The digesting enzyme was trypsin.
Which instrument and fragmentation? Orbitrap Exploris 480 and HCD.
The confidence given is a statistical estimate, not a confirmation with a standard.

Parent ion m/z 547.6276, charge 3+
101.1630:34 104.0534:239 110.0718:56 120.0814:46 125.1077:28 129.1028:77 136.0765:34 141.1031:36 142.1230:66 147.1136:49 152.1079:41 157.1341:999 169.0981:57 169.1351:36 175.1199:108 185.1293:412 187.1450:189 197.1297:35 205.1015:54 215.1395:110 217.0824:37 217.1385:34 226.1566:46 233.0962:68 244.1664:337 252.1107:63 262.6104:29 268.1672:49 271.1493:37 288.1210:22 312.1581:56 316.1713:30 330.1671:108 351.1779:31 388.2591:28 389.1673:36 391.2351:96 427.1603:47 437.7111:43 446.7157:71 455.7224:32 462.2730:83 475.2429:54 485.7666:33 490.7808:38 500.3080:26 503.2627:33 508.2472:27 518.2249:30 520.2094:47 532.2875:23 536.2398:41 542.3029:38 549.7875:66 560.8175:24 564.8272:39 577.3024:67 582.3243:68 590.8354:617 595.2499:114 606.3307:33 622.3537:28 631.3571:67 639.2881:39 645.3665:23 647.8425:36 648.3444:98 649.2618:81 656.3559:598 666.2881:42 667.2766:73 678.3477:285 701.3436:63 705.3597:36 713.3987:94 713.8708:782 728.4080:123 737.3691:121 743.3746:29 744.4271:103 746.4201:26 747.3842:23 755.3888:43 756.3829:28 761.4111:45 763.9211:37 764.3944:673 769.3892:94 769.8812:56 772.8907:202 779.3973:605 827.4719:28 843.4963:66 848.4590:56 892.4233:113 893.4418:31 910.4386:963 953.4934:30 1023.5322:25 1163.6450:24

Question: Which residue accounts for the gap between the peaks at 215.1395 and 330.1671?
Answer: A gap of 115.0276 fits aspartate (D), residue mass 115.0269.

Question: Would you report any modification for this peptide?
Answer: Modifications to report: none.

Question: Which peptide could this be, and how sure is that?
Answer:
1) LTDMPLLRPEHYR (99%)

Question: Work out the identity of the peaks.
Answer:
713.8708  y11^2
764.3944  y12^2
590.8354  y9^2
656.3559  y10^2
104.0534  Imm-M
187.1450  a2
215.1395  b2
330.1671  b3
175.1199  y1
582.3243  y9-NH3^2
701.3436  y5
312.1581  b3-H2O
110.0718  Imm-H
475.2429  y3
755.3888  y12-H2O^2
705.3597  y11-NH3^2
647.8425  y10-NH3^2
197.1297  b2-H2O
136.0765  Imm-Y
485.7666  y7^2
953.4934  y7-NH3
1163.6450  y9-NH3
Likely interfering peptide: AIMTTDAFPK/2 at m/z 547.79, with y1 147.1136, b2 185.1293, y2 244.1664, b3 316.1713, y3 391.2351, y4 462.2730, y5 577.3024, y6 678.3477, y7 779.3973, y8 910.4386